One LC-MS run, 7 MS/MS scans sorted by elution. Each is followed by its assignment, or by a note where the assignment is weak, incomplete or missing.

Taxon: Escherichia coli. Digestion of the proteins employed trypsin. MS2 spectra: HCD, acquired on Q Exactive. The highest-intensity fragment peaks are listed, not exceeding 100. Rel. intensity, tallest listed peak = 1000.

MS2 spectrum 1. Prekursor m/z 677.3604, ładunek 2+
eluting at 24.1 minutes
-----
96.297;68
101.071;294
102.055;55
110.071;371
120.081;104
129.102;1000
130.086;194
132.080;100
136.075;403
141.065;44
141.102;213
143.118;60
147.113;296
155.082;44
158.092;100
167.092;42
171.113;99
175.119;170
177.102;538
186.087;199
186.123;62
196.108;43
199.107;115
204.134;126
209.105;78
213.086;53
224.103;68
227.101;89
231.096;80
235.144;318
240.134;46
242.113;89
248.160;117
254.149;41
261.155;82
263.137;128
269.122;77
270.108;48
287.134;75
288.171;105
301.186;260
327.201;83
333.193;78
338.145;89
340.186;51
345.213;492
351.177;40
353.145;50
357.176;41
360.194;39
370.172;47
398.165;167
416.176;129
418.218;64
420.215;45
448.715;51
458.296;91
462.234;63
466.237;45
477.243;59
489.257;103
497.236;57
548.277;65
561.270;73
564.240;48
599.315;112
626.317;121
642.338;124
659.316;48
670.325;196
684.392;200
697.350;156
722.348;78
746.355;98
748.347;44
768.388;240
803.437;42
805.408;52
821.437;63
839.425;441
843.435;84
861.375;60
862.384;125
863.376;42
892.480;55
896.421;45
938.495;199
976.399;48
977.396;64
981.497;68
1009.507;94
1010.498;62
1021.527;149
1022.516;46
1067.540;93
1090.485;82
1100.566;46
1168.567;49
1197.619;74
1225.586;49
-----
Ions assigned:
147.11	y1
248.16	y2
345.21	y3
458.30	y4
684.39	y6
892.48	y8
1021.53	y9
333.19	b2
462.23	b3
670.33	b5
896.42	b7
448.72	b7²⁺
1009.51	b8
129.10	y1-H2O
130.09	y1-NH3
327.20	y3-H2O
803.44	y7-H2O
177.10	a1
642.34	a5
338.15	int EAH
340.19	int PEI
466.24	int KEAH
477.24	int HPEI
102.06	Imm-E
110.07	Imm-H
120.08	Imm-F
Best match: [Carbamidomethyl]-FKEAHPEIPTK (likely, 65%); or FK[Carbamidomethyl]EAHPEIPTK (long shot, 10%); or anything else (long shot, 25%)

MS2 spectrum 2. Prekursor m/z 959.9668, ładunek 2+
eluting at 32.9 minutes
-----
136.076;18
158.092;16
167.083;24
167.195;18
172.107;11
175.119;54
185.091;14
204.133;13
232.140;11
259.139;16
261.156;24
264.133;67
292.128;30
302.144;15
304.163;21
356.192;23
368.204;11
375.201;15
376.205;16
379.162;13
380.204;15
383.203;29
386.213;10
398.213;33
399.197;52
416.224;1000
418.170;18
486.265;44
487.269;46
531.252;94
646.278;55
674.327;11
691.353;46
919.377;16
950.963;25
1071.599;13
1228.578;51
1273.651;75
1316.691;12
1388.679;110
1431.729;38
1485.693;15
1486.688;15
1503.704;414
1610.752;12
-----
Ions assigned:
175.12	y1
232.14	y2
416.22	y4
531.25	y5
646.28	y6
919.38	y9
1228.58	y12
292.13	b2
379.16	b3
691.35	b6
1071.60	b10
1273.65	b12
1388.68	b13
1503.70	b14
158.09	y1-NH3
302.14	y3-NH3
398.21	y4-H2O
399.20	y4-NH3
418.17	b4-H2O
674.33	b6-NH3
1485.69	b14-H2O
1486.69	b14-NH3
264.13	a2
950.96	precursor-H2O²⁺
167.08	int PS-H2O
185.09	int PS
136.08	Imm-Y
Best match: [Carbamidomethyl]-AYSGVRPLVASDDDPSGR (likely, 75%); or anything else (long shot, 25%)

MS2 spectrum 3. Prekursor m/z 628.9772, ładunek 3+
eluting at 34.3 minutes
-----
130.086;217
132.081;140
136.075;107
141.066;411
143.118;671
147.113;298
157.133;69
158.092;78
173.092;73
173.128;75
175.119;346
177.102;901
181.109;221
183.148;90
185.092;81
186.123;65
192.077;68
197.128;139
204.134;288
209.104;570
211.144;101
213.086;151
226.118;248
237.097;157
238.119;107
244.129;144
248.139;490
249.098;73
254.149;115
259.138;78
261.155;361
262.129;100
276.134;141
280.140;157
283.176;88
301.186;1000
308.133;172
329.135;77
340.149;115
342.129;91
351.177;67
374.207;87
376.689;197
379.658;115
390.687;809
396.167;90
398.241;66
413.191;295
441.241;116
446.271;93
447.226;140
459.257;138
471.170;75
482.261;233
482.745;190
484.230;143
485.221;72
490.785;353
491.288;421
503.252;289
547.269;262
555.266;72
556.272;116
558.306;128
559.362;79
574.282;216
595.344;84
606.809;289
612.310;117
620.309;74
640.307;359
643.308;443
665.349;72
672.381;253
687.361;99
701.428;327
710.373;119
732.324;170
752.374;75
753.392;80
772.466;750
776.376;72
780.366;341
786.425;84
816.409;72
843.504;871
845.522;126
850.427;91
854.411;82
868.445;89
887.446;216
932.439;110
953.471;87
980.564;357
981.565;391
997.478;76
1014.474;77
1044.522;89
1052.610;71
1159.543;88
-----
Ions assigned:
175.12	y1
503.25	y4
732.32	y6
932.44	y8
620.31	b6
854.41	b8
953.47	b9
158.09	y1-NH3
1014.47	y9-NH3
136.08	Imm-Y
Best match: [Carbamidomethyl]-SPIAHGYAVSINDEQAR (long shot, 25%); or SPIAH[Carbamidomethyl]GYAVSINDEQAR (long shot, 15%); or anything else (toss-up, 60%)

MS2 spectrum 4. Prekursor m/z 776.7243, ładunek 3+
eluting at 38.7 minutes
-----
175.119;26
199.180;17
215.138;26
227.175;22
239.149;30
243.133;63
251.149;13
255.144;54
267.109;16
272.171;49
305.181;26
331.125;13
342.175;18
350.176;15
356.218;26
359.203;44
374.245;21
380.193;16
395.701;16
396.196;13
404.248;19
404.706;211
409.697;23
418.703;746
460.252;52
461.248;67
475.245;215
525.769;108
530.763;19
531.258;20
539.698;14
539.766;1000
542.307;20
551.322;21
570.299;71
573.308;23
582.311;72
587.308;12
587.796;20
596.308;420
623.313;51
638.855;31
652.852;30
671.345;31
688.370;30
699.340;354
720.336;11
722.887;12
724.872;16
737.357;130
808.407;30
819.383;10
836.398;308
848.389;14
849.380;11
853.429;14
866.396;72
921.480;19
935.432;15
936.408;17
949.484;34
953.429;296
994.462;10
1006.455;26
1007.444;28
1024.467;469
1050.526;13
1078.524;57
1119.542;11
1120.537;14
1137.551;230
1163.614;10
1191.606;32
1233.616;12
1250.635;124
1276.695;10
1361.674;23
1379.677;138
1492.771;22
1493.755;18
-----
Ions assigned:
175.12	y1
272.17	y2
359.20	y3
460.25	y4
623.31	y5
737.36	y6
866.40	y7
953.43	y8
1024.47	y9
1137.55	y10
1250.64	y11
1379.68	y12
1492.77	y13
570.30	b4
699.34	b5
350.18	b5²⁺
836.40	b6
418.70	b6²⁺
949.48	b7
475.25	b7²⁺
1078.52	b8
539.77	b8²⁺
1191.61	b9
596.31	b9²⁺
652.85	b10²⁺
688.37	b11²⁺
853.43	b14²⁺
255.14	y2-NH3
342.18	y3-NH3
720.34	y6-NH3
848.39	y7-H2O
849.38	y7-NH3
936.41	y8-NH3
1006.46	y9-H2O
1007.44	y9-NH3
1119.54	y10-H2O
1233.62	y11-NH3
1361.67	y12-H2O
409.70	b6-H2O²⁺
530.76	b8-H2O²⁺
531.26	b8-NH3²⁺
587.31	b9-H2O²⁺
587.80	b9-NH3²⁺
542.31	a4
671.35	a5
808.41	a6
1050.53	a8
1163.61	a9
199.18	int LI-CO
215.14	int IE-CO
227.18	int LI
243.13	int IE
251.15	int HI
267.11	int EH
331.13	int SEN
356.22	int IEL
380.19	int EHI
1120.54	y10-H2O+i
Best match: [Carbamidomethyl]-VRQEEHIELIASENYTSPR (toss-up, 55%); or VRQE[Carbamidomethyl]EHIELIASENYTSPR (long shot, 10%); or anything else (long shot, 35%)

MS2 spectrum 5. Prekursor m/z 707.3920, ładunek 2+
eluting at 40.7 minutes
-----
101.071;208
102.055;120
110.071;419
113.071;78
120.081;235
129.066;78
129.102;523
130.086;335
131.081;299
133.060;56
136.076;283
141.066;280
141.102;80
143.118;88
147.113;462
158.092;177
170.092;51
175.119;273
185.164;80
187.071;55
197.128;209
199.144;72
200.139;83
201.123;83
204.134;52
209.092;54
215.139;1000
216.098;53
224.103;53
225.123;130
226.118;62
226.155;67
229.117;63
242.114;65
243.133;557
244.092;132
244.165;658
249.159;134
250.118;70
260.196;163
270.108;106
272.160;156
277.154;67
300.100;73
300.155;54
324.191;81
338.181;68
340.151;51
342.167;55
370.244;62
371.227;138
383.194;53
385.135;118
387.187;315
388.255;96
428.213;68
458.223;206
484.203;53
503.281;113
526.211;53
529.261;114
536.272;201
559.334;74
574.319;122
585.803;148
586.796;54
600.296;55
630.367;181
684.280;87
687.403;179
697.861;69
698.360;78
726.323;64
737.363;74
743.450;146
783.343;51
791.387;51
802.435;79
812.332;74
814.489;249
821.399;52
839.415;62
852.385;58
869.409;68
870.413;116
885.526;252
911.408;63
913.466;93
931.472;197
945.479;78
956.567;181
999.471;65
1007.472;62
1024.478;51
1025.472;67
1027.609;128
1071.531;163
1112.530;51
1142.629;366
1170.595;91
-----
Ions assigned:
175.12	y1
559.33	y5
630.37	y6
743.45	y7
814.49	y8
885.53	y9
956.57	y10
1027.61	y11
1142.63	y12
272.16	b2
387.19	b3
458.22	b4
529.26	b5
600.30	b6
158.09	y1-NH3
131.08	a1
244.17	a2
300.16	int LDA
Best match: [Carbamidomethyl]-TLDAAAALAAANKR (likely, 65%); or anything else (long shot, 35%)

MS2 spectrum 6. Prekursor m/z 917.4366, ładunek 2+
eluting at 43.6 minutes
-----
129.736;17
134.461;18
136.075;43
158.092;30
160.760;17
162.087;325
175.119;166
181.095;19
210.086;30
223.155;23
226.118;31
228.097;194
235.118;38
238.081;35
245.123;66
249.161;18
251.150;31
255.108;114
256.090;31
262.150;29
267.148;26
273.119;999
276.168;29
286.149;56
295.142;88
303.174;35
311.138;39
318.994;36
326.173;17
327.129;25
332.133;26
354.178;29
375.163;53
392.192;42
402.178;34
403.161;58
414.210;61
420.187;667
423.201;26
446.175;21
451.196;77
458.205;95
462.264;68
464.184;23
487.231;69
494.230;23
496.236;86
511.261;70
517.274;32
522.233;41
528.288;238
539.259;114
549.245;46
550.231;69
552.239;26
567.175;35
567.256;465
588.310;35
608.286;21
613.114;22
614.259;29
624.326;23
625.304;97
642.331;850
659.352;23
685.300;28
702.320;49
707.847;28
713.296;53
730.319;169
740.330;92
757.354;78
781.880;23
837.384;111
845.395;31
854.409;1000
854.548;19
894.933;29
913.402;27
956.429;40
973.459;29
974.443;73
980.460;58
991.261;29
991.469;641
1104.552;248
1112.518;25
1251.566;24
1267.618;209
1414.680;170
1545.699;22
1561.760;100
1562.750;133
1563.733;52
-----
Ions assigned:
175.12	y1
303.17	y2
528.29	y4
642.33	y5
757.35	y6
854.41	y7
991.47	y8
496.24	y8²⁺
1104.55	y9
1267.62	y10
1414.68	y11
707.85	y11²⁺
1561.76	y12
273.12	b2
420.19	b3
567.26	b4
730.32	b5
980.46	b7
539.26	b8²⁺
702.32	b11²⁺
158.09	y1-NH3
286.15	y2-NH3
414.21	y3-NH3
511.26	y4-NH3
625.30	y5-NH3
740.33	y6-NH3
837.38	y7-NH3
973.46	y8-H2O
974.44	y8-NH3
487.23	y8-H2O²⁺
255.11	b2-H2O
256.09	b2-NH3
402.18	b3-H2O
403.16	b3-NH3
549.25	b4-H2O
550.23	b4-NH3
713.30	b5-NH3
245.12	a2
392.19	a3
223.16	int IH-CO
226.12	int PQ
235.12	int HP
251.15	int IH
267.15	int FF-CO
295.14	int FF
311.14	int FY
327.13	int PDN
354.18	int PQQ
423.20	int QFF
458.21	int FFY
552.24	int PDNPQ
136.08	Imm-Y
1562.75	y12+i
Best match: [Carbamidomethyl]-SQFFYIHPDNPQQR (likely, 75%); or anything else (long shot, 25%)

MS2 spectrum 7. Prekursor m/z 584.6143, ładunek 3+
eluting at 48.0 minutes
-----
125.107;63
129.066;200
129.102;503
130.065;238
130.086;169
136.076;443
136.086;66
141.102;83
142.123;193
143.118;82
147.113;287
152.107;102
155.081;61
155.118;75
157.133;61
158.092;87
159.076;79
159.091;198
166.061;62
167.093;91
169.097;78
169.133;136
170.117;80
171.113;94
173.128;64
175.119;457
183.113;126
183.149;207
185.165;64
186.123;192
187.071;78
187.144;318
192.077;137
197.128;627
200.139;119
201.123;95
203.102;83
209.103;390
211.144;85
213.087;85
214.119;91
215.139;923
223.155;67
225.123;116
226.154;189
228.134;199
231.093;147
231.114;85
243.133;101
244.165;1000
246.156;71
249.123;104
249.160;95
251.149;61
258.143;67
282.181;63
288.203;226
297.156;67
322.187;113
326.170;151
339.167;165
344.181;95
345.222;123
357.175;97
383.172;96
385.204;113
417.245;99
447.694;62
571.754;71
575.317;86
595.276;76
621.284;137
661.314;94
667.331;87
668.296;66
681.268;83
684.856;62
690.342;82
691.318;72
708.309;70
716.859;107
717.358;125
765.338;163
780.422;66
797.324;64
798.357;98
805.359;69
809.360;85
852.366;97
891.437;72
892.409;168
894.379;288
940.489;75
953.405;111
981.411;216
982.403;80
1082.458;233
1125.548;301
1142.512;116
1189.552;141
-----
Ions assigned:
175.12	y1
288.20	y2
797.32	y4
894.38	y5
447.69	y5²⁺
981.41	y6
1082.46	y7
215.14	b2
344.18	b3
158.09	y1-NH3
197.13	b2-H2O
326.17	b3-H2O
187.14	a2
339.17	int EIN-H2O
357.18	int EIN
Best match: LTEINVTSPTC[Glutathione]IR (very likely, 85%); or anything else (long shot, 15%)
Matched intensity: 27%; Bond coverage: 8 of 12; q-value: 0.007